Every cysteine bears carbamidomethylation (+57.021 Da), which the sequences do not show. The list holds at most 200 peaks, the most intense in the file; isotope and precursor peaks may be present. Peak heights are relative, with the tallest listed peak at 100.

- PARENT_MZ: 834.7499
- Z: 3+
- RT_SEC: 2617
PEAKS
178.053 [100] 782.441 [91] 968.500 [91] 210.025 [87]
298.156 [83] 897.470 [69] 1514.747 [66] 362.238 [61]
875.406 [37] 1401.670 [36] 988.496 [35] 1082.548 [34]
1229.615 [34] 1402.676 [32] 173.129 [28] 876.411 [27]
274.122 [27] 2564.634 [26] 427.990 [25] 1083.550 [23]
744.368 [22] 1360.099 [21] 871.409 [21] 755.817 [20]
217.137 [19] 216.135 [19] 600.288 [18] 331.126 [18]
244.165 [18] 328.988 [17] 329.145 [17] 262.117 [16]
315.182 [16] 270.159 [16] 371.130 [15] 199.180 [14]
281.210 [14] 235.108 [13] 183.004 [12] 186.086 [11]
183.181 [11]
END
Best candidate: WKTDNVMILGDFNADGSYLSKK
Confidence: near certain, 99%
Share of listed intensity explained: 62%
Bond coverage: 11 of 21
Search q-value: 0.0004
Observed mass: 2501.228 Da
Order taken from the database: W1-K2, T3-V6, G10-D11, G16-L19, S20-K22
Peak assignments: NA internal = 186.086, SK internal = 216.135, FN internal = 262.117, b2-NH3 = 298.156, b2 = 315.182, DNV internal = 329.145, TDN internal = 331.126, y3 = 362.238, b6 = 744.368, y7 = 782.441, b7 = 875.406, b7 isotope = 876.411, y8 = 897.470, y9 = 968.500, b8 = 988.496, y10 = 1082.548, y10 isotope = 1083.550, y11 = 1229.615, y13 = 1401.670, y13 isotope = 1402.676, y14 = 1514.747

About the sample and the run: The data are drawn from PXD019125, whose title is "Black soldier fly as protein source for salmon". The sample material stems from Salmo salar. The study tested how diets with graded levels of black soldier fly larvae meal or paste, replacing part of the protein of a fishmeal and plant protein control diet, affect gut health, immune response and the skin mucus proteome of pre-smolt Atlantic salmon. Seven diets (two controls, three larvae meal levels, two larvae paste levels) were fed to triplicate tanks for seven weeks, and skin mucus from three fish per diet was analysed by label-free proteomics. The peptides come from proteins digested with trypsin. The peptide ions were fragmented by HCD; the mass spectrometer was Q Exactive.